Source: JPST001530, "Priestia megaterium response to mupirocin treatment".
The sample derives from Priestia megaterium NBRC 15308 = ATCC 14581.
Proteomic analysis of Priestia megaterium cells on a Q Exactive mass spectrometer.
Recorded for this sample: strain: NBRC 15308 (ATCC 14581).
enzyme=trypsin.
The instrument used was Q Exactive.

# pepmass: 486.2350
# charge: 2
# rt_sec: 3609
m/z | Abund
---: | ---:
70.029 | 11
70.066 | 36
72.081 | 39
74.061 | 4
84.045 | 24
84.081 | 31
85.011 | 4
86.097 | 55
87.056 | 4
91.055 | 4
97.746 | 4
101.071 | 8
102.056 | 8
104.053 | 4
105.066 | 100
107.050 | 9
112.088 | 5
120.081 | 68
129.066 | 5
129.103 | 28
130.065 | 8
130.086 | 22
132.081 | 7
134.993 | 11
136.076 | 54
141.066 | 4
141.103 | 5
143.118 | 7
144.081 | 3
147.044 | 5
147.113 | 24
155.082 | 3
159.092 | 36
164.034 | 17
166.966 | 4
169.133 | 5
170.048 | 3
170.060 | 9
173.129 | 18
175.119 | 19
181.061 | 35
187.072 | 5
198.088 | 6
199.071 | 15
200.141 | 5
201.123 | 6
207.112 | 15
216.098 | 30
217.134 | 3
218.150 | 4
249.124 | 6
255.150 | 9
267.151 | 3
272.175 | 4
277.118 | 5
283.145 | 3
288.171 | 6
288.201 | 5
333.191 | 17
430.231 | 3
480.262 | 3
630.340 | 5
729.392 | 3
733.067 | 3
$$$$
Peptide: SQEFFWK (0.80) / other (0.20)
Neutral mass: 970.455 Da
Explained peaks:
84.045,Imm-E-H2O
84.081,Imm-K-NH3
101.071,Imm-Q
102.056,Imm-E
120.081,Imm-F
129.103,y1-H2O
130.086,y1-NH3
147.113,y1
159.092,Imm-W
198.088,b2-H2O
199.071,b2-NH3
216.098,b2
333.191,y2
480.262,y3